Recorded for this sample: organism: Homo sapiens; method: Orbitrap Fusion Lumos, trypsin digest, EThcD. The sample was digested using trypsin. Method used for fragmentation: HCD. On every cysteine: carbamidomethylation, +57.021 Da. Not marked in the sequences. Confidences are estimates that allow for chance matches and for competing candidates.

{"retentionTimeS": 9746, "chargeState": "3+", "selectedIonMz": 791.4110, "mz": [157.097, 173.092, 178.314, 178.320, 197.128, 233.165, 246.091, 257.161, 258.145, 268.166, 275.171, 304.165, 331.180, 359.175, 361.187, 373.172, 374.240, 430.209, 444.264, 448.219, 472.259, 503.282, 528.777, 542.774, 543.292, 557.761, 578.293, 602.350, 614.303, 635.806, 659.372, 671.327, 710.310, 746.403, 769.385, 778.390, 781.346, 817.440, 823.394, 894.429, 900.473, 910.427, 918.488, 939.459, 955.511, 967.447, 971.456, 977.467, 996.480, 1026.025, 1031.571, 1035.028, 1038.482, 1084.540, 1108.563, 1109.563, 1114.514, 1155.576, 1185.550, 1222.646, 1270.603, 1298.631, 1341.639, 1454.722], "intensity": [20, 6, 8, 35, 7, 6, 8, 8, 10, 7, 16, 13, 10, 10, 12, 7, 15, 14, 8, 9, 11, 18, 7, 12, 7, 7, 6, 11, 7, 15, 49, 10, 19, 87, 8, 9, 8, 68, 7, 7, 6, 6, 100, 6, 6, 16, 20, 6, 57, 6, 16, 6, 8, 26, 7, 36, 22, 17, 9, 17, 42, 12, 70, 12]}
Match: [Carbamyl]-LFGSIGTHDIADALTASGVEVQK
Confidence: 0.80
Measured neutral mass: 2371.211 Da
Explained peaks: y2 275.17, y3 374.24, y4 503.28, y5 602.35, y6 659.37, y7 746.40, y8 817.44, y9 918.49, y10 1031.57, y21^2 1035.03, y22^2 1108.56, b1 157.10, b2 304.17, b3 361.19, b4 448.22, b9 971.46, b10 1084.54, b10^2 542.77, b11 1155.58, b11^2 578.29, b12 1270.60, b12^2 635.81, b13 1341.64, b13^2 671.33, b14 1454.72, b15^2 778.39, y2-H2O 257.16, y2-NH3 258.15, y9-H2O 900.47, y21-H2O^2 1026.03, b4-H2O 430.21, b5-H2O 543.29, b15-H2O^2 769.39, int(TA) 173.09, int(SGVE) 373.17